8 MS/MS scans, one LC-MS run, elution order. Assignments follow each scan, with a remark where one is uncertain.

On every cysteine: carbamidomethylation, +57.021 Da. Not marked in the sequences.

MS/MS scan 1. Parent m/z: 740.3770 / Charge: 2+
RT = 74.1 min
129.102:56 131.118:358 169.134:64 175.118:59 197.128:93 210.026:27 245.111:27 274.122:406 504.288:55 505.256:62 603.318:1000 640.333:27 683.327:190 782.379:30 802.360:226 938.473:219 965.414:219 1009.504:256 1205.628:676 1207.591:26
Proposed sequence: LCPVAGVYDKGGSR at M+1
Conf.: secure, 99%
Monoisotopic mass: 1477.7347 Da; Explained intensity: 76%; Bond coverage: 7 of 13; Protein: DNA helicase-related protein (PP_3691, Q88GN0)
Peak assignments: int PV-28 = 169.134, y1 = 175.118, int PV = 197.128, b2 = 274.122, y5 = 504.288, y10^2+ = 505.256, y12^2+ = 603.318, y13^2+ = 683.327, y7 = 782.379, y9 = 938.473, y10 = 1009.504, y12 = 1205.628

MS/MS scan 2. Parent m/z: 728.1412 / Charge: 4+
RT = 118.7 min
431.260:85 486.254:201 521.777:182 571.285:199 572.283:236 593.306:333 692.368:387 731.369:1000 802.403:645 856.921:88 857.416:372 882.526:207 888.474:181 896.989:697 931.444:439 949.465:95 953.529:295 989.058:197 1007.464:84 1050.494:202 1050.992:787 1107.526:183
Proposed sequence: LKRGECQVALSPKPLDIAEAGQDGNLK at M+2
Conf.: probable, 90%
Monoisotopic mass: 2906.5284 Da; Explained intensity: 55%; Bond coverage: 8 of 26; Protein: Periplasmic dipeptide transport protein (dppA-IV, Q88C98)
Peak assignments: y4 = 431.260, b8^2+ = 486.254, b9^2+ = 521.777, y7 = 731.369, y8 = 802.403, b16-17^2+ = 888.474, b16^2+ = 896.989, y9 = 931.444, b17^2+ = 953.529, b18^2+ = 989.058

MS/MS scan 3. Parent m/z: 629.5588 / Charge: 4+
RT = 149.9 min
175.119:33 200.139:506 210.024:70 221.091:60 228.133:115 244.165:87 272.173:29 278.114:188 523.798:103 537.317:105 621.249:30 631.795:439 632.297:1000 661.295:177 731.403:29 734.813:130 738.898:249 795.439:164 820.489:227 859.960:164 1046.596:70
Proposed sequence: NIVDGDHRMEPGM[+15.9949]PESFNVLIK at M+1
Conf.: uncertain, 50%
Close rivals: NIVDGDHRM[+15.9949]EPGMPESFNVLIK at M+1, outside chance, 5%
The fragments leave the site open.
Peak assignments under the best match: a2 = 200.139, b2 = 228.133, y9^2+ = 523.798, b12^2+ = 661.295, b13^2+ = 734.813, y7 = 820.489, y9 = 1046.596

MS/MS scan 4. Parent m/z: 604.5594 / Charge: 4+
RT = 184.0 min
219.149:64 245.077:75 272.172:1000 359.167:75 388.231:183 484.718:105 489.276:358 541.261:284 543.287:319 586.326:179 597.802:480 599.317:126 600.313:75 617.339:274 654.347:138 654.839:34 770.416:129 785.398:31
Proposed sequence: KLCDEHNALLIFDEVQTGVGR at M+1
Conf.: favoured, 65%
Close rivals: ELCDKHNALLIFDEVQTGVGR at M+1, outside chance, 25%
Another sequence also explains some of the peaks.
Peak assignments under the best match: int DE = 245.077, y4 = 388.231, b8^2+ = 484.718, y5 = 489.276, b9^2+ = 541.261, b10^2+ = 597.802, y6-17 = 600.313, y6 = 617.339, b11^2+ = 654.347, b13^2+ = 785.398

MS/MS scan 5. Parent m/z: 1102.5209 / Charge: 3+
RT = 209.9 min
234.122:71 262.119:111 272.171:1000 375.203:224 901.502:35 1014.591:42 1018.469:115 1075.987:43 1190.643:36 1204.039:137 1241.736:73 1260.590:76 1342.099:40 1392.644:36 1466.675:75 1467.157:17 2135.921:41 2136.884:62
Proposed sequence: NFLFTYLGQAN[+0.9840]GEFTQRPDAQMPAGYDPR
Conf.: probable, 90%
Monoisotopic mass: 3304.5248 Da; Precursor error: +4.9 ppm; Explained intensity: 83%; Bond coverage: 9 of 28; Protein: Methyl-accepting chemotaxis protein McpA (mcpA, Q88KP1)
Peak assignments: a2 = 234.122, b2 = 262.119, y2 = 272.171, b3 = 375.203, y18^2+ = 1018.469, y19^2+ = 1075.987, y22^2+ = 1204.039, y23^2+ = 1260.590, y24^2+ = 1342.099, y25^2+ = 1392.644

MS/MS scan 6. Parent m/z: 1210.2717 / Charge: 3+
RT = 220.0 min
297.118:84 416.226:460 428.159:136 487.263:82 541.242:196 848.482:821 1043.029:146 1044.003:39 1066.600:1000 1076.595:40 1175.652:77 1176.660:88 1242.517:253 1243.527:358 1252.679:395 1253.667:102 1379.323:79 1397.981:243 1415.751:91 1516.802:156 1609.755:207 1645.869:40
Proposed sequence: WADNQIGFHQAQVNPYLQTYWPQLQLAPGSR at M+2
Conf.: uncertain, 60%
Peak assignments: y4 = 416.226, y5 = 487.263, y10 = 1066.600, y11 = 1252.679, y12 = 1415.751, y13 = 1516.802, b14 = 1609.755

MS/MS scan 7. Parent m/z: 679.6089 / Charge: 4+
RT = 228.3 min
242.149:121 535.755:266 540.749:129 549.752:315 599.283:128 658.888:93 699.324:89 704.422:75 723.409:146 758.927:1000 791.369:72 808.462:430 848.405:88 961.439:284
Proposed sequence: MTLDRDAASHVAEVLSEALPYIRR at M+2
Conf.: probable, 90%
Monoisotopic mass: 2712.4017 Da; Explained intensity: 83%; Bond coverage: 6 of 23; Protein: Acetylglutamate kinase (argB, P59300)
Peak assignments: b10-18^2+ = 540.749, b10^2+ = 549.752, b11^2+ = 599.283, y11^2+ = 658.888, b13^2+ = 699.324, y5 = 704.422, y12^2+ = 723.409, y13^2+ = 758.927, y14^2+ = 808.462, b9 = 961.439

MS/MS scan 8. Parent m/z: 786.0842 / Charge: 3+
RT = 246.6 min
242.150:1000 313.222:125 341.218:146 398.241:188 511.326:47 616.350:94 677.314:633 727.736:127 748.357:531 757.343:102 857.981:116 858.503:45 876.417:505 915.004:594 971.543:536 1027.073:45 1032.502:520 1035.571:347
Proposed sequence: GALVPCLSLADLLGVQAGSTEQR at M+1
Conf.: probable, 90%
Monoisotopic mass: 2354.2264 Da; Explained intensity: 64%; Bond coverage: 6 of 22; Protein: Chemotaxis protein CheW (PP_1491, Q88MS7)
Peak assignments: b3 = 242.150, a4 = 313.222, b4 = 341.218, int LGVQ = 398.241, y6 = 677.314, y7 = 748.357, y8 = 876.417, y10 = 1032.502

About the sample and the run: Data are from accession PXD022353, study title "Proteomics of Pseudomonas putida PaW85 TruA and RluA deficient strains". The biological material was derived from Pseudomonas putida KT2440. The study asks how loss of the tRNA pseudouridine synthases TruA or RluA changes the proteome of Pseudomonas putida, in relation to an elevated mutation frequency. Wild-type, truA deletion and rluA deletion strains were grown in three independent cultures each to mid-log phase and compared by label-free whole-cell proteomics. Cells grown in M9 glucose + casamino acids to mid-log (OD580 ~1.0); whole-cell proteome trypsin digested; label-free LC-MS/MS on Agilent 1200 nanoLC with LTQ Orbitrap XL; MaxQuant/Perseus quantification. Protease for the digest: trypsin. The experiment used LTQ Orbitrap XL as its mass spectrometer.